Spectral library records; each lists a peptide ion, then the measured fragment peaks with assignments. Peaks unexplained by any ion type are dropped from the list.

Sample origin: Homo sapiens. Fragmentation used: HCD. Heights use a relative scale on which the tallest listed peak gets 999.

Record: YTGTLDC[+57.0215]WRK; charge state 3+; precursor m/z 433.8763
129.1024	175	y1-H2O
130.0863	38	y1-NH3
131.0810	51	int TG-CO
136.0757	999	immonium Y
147.1129	52	y1
159.0764	79	int TG
159.0919	53	immonium W
237.1234	88	a2
242.1128	34	int TGT-H2O
260.1241	32	int TGT
439.2211	37	y6++
489.2925	33	y3
649.3229	105	y4
764.3497	171	y5
877.4355	56	y6
Confidence: 99%

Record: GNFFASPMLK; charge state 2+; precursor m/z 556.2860
120.0813	999	immonium F
129.1022	162	y1-H2O
130.0863	47	y1-NH3
147.1130	121	y1
155.0455	232	b2-NH3
172.0723	605	b2
201.1066	63	int PM-CO
229.1005	198	int PM
260.1972	243	y2
302.1148	117	b3-NH3
316.1316	38	int SPM
319.1414	262	b3
342.1857	142	int PML
387.1720	39	int ASPM
488.2911	639	y4
575.3247	265	y5
628.3457	288	y6-H2O
646.3618	685	y6
793.4305	360	y7
940.4963	63	y8
Confidence: 99%

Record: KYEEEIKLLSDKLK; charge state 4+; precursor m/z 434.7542
102.0558	396	immonium E
129.1028	999	y1-H2O
130.0868	175	y1-NH3
136.0762	408	immonium Y
147.1134	212	y1
260.1983	124	y2
353.2384	151	y9+++
430.4965	661	precursor-NH3++++
430.7469	573	precursor-NH3++++ M+1
472.8120	102	y8++
503.3242	107	y4
536.6366	107	y13+++
590.3516	163	y5
658.4011	163	y11++
703.4366	106	y6
722.9202	102	y12++
Confidence: 99%